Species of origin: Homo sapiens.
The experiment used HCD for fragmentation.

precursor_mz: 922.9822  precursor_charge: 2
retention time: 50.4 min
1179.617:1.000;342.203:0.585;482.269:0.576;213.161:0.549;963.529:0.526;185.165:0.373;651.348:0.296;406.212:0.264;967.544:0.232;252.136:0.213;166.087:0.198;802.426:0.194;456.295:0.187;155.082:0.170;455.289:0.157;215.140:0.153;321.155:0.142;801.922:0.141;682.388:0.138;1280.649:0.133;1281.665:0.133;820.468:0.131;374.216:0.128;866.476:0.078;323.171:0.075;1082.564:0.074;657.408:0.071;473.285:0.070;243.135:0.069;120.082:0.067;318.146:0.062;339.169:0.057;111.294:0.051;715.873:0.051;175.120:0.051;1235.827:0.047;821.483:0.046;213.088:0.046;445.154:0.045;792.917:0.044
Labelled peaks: y1 at 175.120; y3 at 374.216; y4 at 473.285; y6 at 657.408; y7 at 820.468; y8 at 967.544; y9 at 1082.564; y10 at 1179.617; y15++ at 801.922; b2 at 243.135; y13-H2O++ at 715.873; y15-H2O++ at 792.917; a2 at 215.140; int. PGP at 252.136; int. PGPA at 323.171; immonium F at 120.082; y15++ iso1 at 802.426
Candidate sequences: {"LEPGPATPDFYALVAQR": "99%"}
PTMs: none
Molecular formula: C85H129N21O25
Calculated mass: 1843.9468 Da
Intensity explained: 36%
Backbone bonds with an ion: 9 of 16
From protein: Bcl-2-like protein 12 (BCL2L12, Q9HB09)
Protein positions: 81-97